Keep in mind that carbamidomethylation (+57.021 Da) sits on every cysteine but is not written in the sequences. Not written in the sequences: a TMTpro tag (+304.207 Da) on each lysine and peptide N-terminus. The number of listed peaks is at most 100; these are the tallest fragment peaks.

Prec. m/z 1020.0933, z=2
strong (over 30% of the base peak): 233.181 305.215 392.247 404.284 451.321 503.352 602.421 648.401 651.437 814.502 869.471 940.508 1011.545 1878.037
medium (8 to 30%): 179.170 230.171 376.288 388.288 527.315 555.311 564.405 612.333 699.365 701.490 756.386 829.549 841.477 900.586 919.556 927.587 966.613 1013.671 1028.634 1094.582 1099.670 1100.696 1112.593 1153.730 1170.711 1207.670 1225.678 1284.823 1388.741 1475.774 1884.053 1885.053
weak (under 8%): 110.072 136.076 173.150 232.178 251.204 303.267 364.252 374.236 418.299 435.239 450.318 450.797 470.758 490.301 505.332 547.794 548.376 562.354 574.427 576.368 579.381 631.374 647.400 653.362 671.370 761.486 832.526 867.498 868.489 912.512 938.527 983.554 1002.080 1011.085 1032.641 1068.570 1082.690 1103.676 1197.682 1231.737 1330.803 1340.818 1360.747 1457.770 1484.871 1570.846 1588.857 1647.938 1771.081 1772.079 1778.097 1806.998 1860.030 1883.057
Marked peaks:
451.321,y1
564.405,y2
651.437,y3
814.502,y4
927.587,y5
1028.634,y6
1099.670,y7
1170.711,y8
1340.818,y10
1484.871,y12
1647.938,y13
392.247,b1
555.311,b2
612.333,b3
699.365,b4
756.386,b5
869.471,b6
940.508,b7
1011.545,b8
1112.593,b9
1225.678,b10
1388.741,b11
1475.774,b12
1588.857,b13
1094.582,b9-H2O
1207.670,b10-H2O
1457.770,b12-H2O
1570.846,b13-H2O
364.252,a1
527.315,a2
671.370,a4
841.477,a6
912.512,a7
983.554,a8
1197.682,a10
1360.747,a11
1011.085,parent-H2O^2
136.076,immonium Y
305.215,whole tag
Candidate: SYGSGLAATLYSLK
Posterior probability: 99%
Chemical formula: C81[13C]14H153N17[15N]4O27 | Calculated monoisotopic mass: 2038.1596 Da | Precursor error: +6.1 ppm | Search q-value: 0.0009 | Protein: Hydroxymethylglutaryl-CoA synthase, cytoplasmic (HMGCS1, Q01581) | Measured neutral mass: 2038.172 Da | Termini: one end was not made by the enzyme | Order not fixed by the main ion series: none

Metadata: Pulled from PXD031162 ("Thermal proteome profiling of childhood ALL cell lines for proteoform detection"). Sample origin: Homo sapiens. The sample: material: cells; health: childhood B cell precursor acute lymphoblastic leukemia; extract: soluble protein after heat treatment; fraction: 56. Proteolytic enzyme: trypsin. Mass spectrometer Q Exactive HF, fragmentation HCD.